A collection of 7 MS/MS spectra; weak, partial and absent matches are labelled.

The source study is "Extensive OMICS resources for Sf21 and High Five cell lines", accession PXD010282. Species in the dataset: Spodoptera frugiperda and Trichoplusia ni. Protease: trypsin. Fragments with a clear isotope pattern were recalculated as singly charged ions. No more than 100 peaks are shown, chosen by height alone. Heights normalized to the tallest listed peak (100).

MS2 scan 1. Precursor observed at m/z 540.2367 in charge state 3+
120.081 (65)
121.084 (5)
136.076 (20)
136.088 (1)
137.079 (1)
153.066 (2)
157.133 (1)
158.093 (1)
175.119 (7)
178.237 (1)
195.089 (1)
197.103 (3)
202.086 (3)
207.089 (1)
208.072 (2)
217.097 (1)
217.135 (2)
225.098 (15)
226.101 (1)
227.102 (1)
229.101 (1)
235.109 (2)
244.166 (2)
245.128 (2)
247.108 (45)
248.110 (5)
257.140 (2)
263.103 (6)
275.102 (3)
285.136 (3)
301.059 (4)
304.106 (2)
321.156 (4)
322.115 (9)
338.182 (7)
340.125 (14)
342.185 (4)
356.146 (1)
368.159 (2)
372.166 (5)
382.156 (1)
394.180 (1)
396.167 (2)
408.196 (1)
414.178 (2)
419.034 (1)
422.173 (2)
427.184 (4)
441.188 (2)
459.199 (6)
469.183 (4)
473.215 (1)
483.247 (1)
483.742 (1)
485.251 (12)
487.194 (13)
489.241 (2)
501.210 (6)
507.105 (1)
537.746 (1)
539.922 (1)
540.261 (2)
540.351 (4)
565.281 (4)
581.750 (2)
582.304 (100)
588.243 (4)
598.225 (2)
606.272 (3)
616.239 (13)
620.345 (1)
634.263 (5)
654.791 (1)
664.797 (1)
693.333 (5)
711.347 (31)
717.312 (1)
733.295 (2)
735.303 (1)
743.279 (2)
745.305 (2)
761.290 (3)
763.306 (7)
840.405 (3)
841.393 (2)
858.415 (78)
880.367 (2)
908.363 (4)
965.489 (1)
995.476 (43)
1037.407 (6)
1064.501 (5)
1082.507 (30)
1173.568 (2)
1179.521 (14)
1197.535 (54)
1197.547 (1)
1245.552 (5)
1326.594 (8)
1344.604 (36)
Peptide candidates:
- [-18.0106]-EYFDSHFEPFYR, probability 65%
Neutral mass: 1617.688 Da
What each peak is: 582.304 y4, 858.415 y6, 120.081 imm(F), 1197.535 y9, 247.108 a2, 995.476 y7, 1344.604 y10, 711.347 y5, 1082.507 y8, 136.076 imm(Y), 225.098 internal-SH, 340.125 internal-DSH, 1179.521 y9-H2O, 487.194 internal-FDSH, 485.251 y3, 322.115 internal-DSH-H2O, 1326.594 y10-H2O, 338.182 y2, 175.119 y1, 1037.407 b8, 263.103 internal-FD, 501.210 internal-SHFE, 372.166 internal-SHF, 248.110 a2 13C, 693.333 y5-H2O, 1064.501 y8-H2O, 121.084 imm(F) 13C, 565.281 y4-NH3, 321.156 y2-NH3, 908.363 b7, 285.136 internal-HF, 275.102 b2, 840.405 y6-H2O, 197.103 internal-SH-CO, 761.290 b6, 733.295 a6, 743.279 b6-H2O, 235.109 internal-FD-CO, 257.140 internal-HF-CO, 217.135 internal-PF-CO, 414.178 internal-HFE, 422.173 b3, 396.167 internal-HFE-H2O, 245.128 internal-PF, 841.393 y6-NH3, 880.367 a7, 158.093 y1-NH3, 207.089 internal-SH-H2O, 227.102 internal-EP, 137.079 imm(Y) 13C, 226.101 internal-SH 13C, 394.180 a3

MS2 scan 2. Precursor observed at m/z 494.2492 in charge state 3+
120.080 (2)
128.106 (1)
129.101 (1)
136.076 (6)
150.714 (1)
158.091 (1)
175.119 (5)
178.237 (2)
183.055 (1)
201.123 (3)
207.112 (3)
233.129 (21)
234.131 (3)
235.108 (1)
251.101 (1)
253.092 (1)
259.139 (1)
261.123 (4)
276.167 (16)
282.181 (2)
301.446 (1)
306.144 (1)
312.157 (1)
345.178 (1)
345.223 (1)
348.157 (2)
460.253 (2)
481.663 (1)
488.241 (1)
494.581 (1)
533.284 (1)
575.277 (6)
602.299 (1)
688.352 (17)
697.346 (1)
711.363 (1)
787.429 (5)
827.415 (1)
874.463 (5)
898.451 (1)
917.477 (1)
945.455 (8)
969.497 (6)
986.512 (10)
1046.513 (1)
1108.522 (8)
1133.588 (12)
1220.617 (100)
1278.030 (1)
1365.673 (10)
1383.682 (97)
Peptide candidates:
- PYSFAARPWETR, probability 99%
Monoisotopic mass: 1479.7259 Da | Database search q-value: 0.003 | Neutral mass: 1479.726 Da | Order not fixed by the main ion series: A5-E10
What each peak is: 1220.617 y10, 1383.682 y11, 233.129 a2, 276.167 y2, 1133.588 y9, 1365.673 y11-H2O, 986.512 y8, 136.076 imm(Y), 969.497 y8-NH3, 175.119 y1, 261.123 b2, 207.112 internal-SF-CO, 234.131 a2 13C, 120.080 imm(F), 348.157 b3, 235.108 internal-SF, 898.451 y7-NH3, 259.139 y2-NH3, 602.299 y10-NH3(2+), 827.415 y6-NH3, 251.101 internal-YS, 488.241 p-H2O(3+), 306.144 internal-SFA, 158.091 y1-NH3

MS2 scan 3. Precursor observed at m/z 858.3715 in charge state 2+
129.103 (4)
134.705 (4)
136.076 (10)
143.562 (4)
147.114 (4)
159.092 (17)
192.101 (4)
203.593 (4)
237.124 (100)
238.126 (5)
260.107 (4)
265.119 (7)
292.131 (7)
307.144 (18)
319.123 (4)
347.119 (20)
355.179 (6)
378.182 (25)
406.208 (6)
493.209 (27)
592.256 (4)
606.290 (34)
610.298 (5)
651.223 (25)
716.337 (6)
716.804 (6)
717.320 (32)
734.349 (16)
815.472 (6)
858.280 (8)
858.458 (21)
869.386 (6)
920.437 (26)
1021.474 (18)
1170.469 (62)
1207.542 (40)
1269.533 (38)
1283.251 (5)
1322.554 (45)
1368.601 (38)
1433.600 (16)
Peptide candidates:
- TYQDGETWQLDAC[+57.0215]K isolated at M+1, probability 99%
Monoisotopic mass: 1713.7305 Da | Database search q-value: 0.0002 | Neutral mass: 1714.728 Da (M+1 peak) | Order not fixed by the main ion series: T1-Y2, G5-E6
What each peak is: 237.124 a2, 1322.554 y11, 1207.542 y10, 606.290 y5, 717.320 y6-NH3, 493.209 y4, 920.437 y7, 378.182 y3, 307.144 y2, 1021.474 y8, 159.092 imm(W), 734.349 y6, 1433.600 y12-NH3, 136.076 imm(Y), 265.119 b2, 292.131 internal-YQ, 716.337 y6-H2O, 716.804 y12-H2O(2+), 238.126 a2 13C, 147.114 y1, 129.103 y1-H2O

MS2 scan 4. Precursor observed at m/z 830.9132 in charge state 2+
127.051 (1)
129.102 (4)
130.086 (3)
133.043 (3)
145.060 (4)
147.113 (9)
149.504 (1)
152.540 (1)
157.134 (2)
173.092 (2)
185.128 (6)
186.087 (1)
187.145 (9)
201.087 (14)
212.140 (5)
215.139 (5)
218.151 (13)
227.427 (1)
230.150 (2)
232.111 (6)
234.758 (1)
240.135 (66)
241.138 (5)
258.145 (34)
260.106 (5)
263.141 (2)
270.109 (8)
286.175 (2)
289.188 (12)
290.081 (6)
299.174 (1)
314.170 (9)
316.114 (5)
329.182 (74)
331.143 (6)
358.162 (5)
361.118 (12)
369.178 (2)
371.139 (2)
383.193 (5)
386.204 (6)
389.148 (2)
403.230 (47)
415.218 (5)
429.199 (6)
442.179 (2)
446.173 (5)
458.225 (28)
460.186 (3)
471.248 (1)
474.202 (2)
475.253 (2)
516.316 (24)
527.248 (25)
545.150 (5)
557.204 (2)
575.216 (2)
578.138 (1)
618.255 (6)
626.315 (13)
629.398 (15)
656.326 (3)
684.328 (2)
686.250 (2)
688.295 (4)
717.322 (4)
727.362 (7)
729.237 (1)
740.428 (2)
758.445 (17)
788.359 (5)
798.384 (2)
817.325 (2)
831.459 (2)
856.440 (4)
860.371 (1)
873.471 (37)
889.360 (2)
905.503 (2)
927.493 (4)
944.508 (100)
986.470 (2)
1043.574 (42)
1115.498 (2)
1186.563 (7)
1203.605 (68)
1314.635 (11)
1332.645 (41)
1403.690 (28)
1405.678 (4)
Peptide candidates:
- [+43.0058]-TIAEC[+57.0215]VADELINAAK, probability 90%
Monoisotopic mass: 1659.8138 Da | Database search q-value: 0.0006 | Neutral mass: 1659.812 Da | Order not fixed by the main ion series: none
What each peak is: 944.508 y9, 329.182 b3, 1203.605 y11, 240.135 b2-H2O, 403.230 y4, 1043.574 y10, 1332.645 y12, 873.471 y8, 258.145 b2, 1403.690 y13, 458.225 b4, 516.316 y5, 758.445 y7, 629.398 y6, 201.087 internal-AE, 218.151 y2, 361.118 internal-AEC[+57.0215], 289.188 y3, 1314.635 y12-H2O, 314.170 internal-IAE, 147.113 y1, 1186.563 y11-NH3, 429.199 internal-ADEL, 386.204 y4-NH3, 618.255 b5, 232.111 internal-C[+57.0215]V-CO, 185.128 internal-IA, 331.143 internal-C[+57.0215]VA, 290.081 internal-EC[+57.0215], 241.138 b2-H2O 13C, 316.114 internal-ADE, 358.162 internal-DEL, 446.173 internal-C[+57.0215]VAD, 260.106 internal-C[+57.0215]V, 788.359 b7, 145.060 b1, 129.102 y1-H2O, 856.440 y8-NH3, 717.322 b6, 460.186 internal-AEC[+57.0215]V, 130.086 y1-NH3, 133.043 imm(C(cam)), 371.139 internal-EC[+57.0215]V-H2O, 474.202 internal-IAEC[+57.0215], 230.150 a2, 389.148 internal-EC[+57.0215]V, 157.134 internal-IA-CO, 173.092 internal-AE-CO, 740.428 y7-H2O, 471.248 internal-DELI, 299.174 internal-INA, 186.087 internal-NA

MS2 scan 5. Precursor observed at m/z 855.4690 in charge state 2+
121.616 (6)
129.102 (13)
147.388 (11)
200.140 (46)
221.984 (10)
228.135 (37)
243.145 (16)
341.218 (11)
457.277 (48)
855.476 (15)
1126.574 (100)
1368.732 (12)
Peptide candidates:
- NIINKPTINEDPNVK isolated at M+1, probability 90%
Monoisotopic mass: 1707.9155 Da | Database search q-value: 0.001 | Neutral mass: 1708.923 Da (M+1 peak) | Order not fixed by the main ion series: N1-I2, N4-K5, P6-D11, P12-K15
What each peak is: 1126.574 y10, 457.277 y4, 200.140 a2, 228.135 b2, 243.145 internal-NK, 129.102 y1-H2O, 341.218 b3

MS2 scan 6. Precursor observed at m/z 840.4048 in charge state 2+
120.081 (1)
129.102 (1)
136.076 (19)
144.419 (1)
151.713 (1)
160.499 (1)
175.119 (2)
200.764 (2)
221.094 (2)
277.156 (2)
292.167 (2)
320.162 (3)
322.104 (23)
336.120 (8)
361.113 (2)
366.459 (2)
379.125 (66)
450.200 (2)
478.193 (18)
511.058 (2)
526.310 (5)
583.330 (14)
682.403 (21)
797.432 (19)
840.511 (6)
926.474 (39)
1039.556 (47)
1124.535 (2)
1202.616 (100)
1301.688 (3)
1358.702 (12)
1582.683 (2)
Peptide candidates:
- [+43.0058]-DYGVYLEDVGHTLR, probability 85%
Monoisotopic mass: 1678.7951 Da | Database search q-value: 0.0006 | Neutral mass: 1678.795 Da | Order not fixed by the main ion series: D1-Y2, H11-L13
What each peak is: 1202.616 y10, 379.125 b3, 1039.556 y9, 926.474 y8, 322.104 b2, 682.403 y6, 797.432 y7, 136.076 imm(Y), 478.193 b4, 583.330 y5, 1358.702 y12, 526.310 y4, 1301.688 y11, 320.162 internal-YGV, 175.119 y1, 221.094 internal-YG, 450.200 a4, 361.113 b3-H2O, 277.156 internal-YL

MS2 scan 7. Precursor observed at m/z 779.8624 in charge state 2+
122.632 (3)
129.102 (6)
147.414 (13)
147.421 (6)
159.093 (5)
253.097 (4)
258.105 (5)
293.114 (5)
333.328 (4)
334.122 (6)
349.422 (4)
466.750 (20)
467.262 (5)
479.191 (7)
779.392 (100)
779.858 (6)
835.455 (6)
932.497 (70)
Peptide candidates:
- YEWM[+15.9949]PPGPPSPQR isolated at M+1, probability 80%
Neutral mass: 1557.710 Da (M+1 peak)
What each peak is: 932.497 y9, 466.750 y9(2+), 479.191 b3, 334.122 internal-WM[+15.9949], 835.455 y8, 293.114 b2, 159.093 imm(W)